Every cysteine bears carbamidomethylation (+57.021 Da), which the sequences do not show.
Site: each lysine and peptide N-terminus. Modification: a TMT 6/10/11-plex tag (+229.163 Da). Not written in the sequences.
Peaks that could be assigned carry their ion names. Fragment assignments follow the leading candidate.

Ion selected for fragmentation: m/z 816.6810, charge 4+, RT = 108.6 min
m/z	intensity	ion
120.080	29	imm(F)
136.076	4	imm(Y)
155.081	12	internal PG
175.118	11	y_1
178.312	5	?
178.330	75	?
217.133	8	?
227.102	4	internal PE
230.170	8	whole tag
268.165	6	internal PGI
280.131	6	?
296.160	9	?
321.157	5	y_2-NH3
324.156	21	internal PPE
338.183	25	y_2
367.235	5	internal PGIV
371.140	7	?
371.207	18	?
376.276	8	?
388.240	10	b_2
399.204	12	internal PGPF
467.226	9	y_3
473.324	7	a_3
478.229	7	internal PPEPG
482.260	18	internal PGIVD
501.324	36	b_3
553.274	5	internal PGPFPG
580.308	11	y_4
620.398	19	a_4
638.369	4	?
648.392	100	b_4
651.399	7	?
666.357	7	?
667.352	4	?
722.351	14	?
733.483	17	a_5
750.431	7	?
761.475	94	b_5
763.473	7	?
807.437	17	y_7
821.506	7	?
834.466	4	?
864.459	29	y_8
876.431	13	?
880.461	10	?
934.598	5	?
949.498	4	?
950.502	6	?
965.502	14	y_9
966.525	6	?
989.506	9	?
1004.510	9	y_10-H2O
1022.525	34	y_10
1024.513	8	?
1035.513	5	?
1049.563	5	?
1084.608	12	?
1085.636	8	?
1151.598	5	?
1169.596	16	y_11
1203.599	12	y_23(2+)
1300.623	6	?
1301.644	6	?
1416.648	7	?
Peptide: GTLFLPPEPGPFPGIVDMFGTGGGLLEYR (confidence 0.99)
Molecular formula: C151[13C]4H232N33[15N]O41S | Calculated mass: 3262.6939 Da | Precursor mass error: +0.3 ppm | Intensity explained: 66% | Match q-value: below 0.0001 | Order not fixed by the main ion series: G1-T2, P7-M18, G23-L25

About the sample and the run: The origin of the sample is Homo sapiens. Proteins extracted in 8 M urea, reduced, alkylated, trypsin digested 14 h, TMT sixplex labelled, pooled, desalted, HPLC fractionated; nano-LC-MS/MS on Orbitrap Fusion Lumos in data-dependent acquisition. Conditions of this sample: material: cultured cells. Protein cleavage by trypsin. The spectra come from Orbitrap Fusion Lumos, and fragmentation was by HCD.